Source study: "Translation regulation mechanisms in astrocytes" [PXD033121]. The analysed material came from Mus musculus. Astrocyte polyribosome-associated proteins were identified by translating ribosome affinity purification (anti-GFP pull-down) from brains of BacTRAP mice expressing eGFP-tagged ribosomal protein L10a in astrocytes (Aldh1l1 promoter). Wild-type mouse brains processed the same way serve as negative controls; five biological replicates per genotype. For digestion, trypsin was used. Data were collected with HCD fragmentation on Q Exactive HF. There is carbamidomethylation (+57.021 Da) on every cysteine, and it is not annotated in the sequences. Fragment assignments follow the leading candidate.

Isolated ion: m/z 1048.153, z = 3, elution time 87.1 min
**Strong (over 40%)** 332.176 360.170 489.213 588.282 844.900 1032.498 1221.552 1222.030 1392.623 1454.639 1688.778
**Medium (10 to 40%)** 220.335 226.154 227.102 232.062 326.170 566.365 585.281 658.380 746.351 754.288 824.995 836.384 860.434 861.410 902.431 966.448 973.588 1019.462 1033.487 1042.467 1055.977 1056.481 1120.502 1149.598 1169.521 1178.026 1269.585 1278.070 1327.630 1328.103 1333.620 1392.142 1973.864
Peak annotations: y5 = 658.380; y7 +SD = 860.434; y9 +GD = 1032.498; y10++ +H = 585.281; y15 = 1688.778; y15++ = 844.900; y20++ = 1120.502; y21++ +D = 1178.026; y22++ +S = 1221.552; y23++ +I = 1278.070; y24++ +V = 1327.630; y25++ +E = 1392.142; b2 +(+26)-FW = 360.170; b3 +E = 489.213; b4 +V = 588.282; b9 = 1169.521; b12 +GID = 1454.639; b17 = 1973.864; b18++ +H = 1055.977; y15-NH3++ = 836.384; y23-NH3++ = 1269.585; a2 = 332.176; prec-NH3+++ = 1042.467; internal-IDP = 326.170; b18++ 13C = 1056.481
Best hit: (+26)-FWEVISDEHGIDPTGTYHGDSDLQLER
Conf.: 30%
Other contenders: -
Precursor neutral mass: 3141.437 Da